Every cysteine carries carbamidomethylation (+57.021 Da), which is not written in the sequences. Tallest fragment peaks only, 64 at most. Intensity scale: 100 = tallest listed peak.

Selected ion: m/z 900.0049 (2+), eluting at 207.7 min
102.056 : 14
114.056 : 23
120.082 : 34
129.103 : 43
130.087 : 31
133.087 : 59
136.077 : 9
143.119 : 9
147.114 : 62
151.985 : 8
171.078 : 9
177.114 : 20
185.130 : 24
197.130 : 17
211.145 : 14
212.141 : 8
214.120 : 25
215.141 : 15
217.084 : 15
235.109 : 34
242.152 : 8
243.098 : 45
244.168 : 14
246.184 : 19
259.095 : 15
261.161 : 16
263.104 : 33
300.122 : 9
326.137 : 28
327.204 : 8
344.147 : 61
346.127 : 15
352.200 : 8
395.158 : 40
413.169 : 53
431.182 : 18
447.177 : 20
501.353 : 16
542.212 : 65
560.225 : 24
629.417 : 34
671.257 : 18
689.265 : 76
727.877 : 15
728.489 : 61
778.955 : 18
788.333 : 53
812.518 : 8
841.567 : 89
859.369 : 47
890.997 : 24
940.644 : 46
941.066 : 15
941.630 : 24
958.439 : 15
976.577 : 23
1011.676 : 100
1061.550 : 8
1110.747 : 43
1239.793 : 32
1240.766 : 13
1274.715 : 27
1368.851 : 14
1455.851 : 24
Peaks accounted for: 147.11: y1 | 246.18: y2 | 501.35: y4 | 629.42: y5 | 728.49: y6 | 841.57: y7 | 940.64: y8 | 1011.68: y9 | 1110.75: y10 | 1239.79: y11 | 1368.85: y12 | 1455.85: y13 | 778.96: y14++ | 114.06: b1 | 243.10: b2 | 344.15: b3 | 431.18: b4 | 560.23: b5 | 689.27: b6 | 788.33: b7 | 859.37: b8 | 958.44: b9 | 727.88: b13++ | 129.10: y1-H2O | 130.09: y1-NH3 | 326.14: b3-H2O | 413.17: b4-H2O | 542.21: b5-H2O | 671.26: b6-H2O | 891.00: p-H2O++ | 217.08: int(SE) | 259.10: int(EE) | 346.13: int(SEE) | 447.18: int(ETSE) | 102.06: immonium E
ID: (ac)-AETSEEVAVLVQRVVK, firm
Modifications: acetylation on the N-terminus; Intensity explained: 70%; Bonds covered: 15 of 15; Protein's organism: Homo sapiens; Order taken from the database: none

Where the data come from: The material is from Homo sapiens. Sample details: method: Q Exactive, LC-MS/MS. The digesting enzyme was trypsin. Precursors were fragmented using HCD.